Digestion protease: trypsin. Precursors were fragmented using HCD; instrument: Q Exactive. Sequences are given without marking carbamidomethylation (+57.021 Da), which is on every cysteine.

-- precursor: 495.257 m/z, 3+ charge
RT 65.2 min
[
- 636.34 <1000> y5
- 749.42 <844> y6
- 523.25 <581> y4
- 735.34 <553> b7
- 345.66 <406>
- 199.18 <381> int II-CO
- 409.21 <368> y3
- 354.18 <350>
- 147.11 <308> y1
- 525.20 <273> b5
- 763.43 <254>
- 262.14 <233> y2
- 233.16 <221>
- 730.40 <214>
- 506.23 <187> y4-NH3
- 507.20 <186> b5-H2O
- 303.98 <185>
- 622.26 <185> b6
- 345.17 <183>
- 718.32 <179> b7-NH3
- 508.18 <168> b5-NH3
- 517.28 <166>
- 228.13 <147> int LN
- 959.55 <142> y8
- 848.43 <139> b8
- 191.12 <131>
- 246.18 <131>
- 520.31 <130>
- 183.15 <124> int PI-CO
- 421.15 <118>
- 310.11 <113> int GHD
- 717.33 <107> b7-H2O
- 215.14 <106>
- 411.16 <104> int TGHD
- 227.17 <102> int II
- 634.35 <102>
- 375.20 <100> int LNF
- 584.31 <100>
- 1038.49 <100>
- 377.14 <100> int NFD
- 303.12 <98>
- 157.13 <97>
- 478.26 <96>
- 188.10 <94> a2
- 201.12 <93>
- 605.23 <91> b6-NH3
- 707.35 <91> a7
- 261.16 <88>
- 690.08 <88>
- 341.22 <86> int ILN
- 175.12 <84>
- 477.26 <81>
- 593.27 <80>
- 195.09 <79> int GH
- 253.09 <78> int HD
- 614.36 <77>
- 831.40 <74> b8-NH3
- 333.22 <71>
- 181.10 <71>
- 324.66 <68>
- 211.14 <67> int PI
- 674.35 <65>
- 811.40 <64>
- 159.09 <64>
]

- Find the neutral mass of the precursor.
  Neutral mass = 3 × (m/z − 1.00728) = 1482.749 Da.

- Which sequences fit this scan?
  - NTGHDPIILNFDK: 99%

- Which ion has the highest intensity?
  Identity of m/z 636.34: y5 - the last 5 residues (LNFDK), charge 1+.

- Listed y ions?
  y1, y2, y3, y4, y5, y6 and y8.